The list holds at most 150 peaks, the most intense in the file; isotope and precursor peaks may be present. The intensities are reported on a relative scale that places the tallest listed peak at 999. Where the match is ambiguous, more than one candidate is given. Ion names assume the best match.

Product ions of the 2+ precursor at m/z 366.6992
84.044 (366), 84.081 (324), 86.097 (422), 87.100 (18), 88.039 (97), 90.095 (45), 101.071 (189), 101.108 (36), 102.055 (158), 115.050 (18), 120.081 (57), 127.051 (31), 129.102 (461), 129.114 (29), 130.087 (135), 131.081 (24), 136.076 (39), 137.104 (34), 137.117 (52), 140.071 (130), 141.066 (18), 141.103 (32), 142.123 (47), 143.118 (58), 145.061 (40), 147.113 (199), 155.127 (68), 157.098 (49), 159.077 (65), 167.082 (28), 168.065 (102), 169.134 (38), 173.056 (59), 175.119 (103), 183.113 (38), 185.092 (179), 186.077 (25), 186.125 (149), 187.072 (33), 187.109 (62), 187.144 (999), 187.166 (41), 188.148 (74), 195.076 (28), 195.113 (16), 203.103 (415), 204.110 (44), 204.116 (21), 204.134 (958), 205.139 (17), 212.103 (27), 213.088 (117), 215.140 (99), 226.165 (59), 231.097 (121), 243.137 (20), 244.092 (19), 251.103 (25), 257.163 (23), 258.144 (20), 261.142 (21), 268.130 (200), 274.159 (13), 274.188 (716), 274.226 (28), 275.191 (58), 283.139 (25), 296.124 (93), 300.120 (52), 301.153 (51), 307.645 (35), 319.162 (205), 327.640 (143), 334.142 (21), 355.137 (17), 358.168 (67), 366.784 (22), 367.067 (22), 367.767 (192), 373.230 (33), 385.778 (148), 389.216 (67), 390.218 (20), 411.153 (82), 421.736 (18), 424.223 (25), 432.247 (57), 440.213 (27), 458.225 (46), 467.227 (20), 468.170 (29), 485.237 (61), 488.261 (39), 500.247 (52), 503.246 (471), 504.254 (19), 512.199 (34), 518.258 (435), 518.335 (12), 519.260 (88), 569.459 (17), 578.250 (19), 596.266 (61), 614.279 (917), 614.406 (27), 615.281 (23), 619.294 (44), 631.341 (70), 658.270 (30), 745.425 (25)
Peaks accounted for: y1 +K (147.113), y2 +G (204.134), y4 +AN (389.216), y4 2+ (195.113), y5 +E (518.258), y6 +I (631.341), b2 +TI (215.140), y1-H2O (129.102), y1-NH3 (130.087), y2-H2O (186.125), y2-NH3 (187.109), y3-NH3 (301.153), y5-H2O (500.247), a2 (187.144), immonium E-H2O (84.044), immonium K-NH3 (84.081), immonium L/I (86.097), immonium K (101.108), immonium E (102.055), immonium L/I isotope (87.100), a2 isotope (188.148), y2 isotope (205.139), y4 isotope (390.218), y5 isotope (519.260)
ID: TIEANGK
How sure: probable
Not ruled out: n/a
Modified residues: none; Monoisotopic mass: 731.3814 Da; Mass error: +3.4 ppm; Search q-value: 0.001; From protein: Dihydropyrimidinase-related protein 3 (DPYSL3, Q14195); Organism: Homo sapiens; Observed mass: 731.384 Da

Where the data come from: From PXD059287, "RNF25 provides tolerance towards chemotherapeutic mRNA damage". This one is from Homo sapiens. Sample details: strain: HAP1; material: cells; dose: 5 µM; time: 4 hours; extract: diGly (ubiquitin remnant) peptide enrichment. Enzymatic digestion was performed using trypsin. Note that the data were acquired on Q Exactive Plus with HCD fragmentation.